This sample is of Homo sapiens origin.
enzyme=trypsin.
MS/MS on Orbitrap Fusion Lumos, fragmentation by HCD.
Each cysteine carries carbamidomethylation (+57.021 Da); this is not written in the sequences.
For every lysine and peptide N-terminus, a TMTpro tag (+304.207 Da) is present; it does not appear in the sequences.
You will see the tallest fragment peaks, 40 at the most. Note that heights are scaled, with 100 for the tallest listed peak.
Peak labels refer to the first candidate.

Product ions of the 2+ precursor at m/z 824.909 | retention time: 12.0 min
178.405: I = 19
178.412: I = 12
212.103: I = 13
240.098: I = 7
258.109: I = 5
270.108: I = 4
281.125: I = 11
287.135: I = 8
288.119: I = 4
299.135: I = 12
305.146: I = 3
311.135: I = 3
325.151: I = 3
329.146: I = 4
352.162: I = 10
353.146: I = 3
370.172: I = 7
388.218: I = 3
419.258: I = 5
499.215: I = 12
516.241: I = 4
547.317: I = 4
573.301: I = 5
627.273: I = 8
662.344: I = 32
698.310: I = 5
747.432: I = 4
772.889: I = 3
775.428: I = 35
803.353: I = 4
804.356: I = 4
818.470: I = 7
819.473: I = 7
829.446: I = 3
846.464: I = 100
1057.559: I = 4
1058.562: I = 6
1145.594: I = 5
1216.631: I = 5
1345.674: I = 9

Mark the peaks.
{"internal PN": 212.103, "internal EQ-H2O": 240.098, "internal EQ": 258.109, "internal PNS-H2O": 281.125, "y(3)-H2O": 287.135, "y(3)-NH3": 288.119, "internal PNS": 299.135, "y(3)": 305.146, "internal AEQ-H2O": 311.135, "internal AEQ": 329.146, "internal APNS": 370.172, "b(1)": 419.258, "internal PNSAE": 499.215, "b(2)": 547.317, "internal PNSAEQ": 627.273, "b(3)": 662.344, "a(4)": 747.432, "b(4)": 775.428, "y(8)": 803.353, "a(5)": 818.470, "a(5) isotope": 819.473, "b(5)": 846.464, "b(7)": 1057.559}

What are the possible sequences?
  NQDLAPNSAEQAS	0.99

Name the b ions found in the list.
b1, b2, b3, b4, b5 and b7.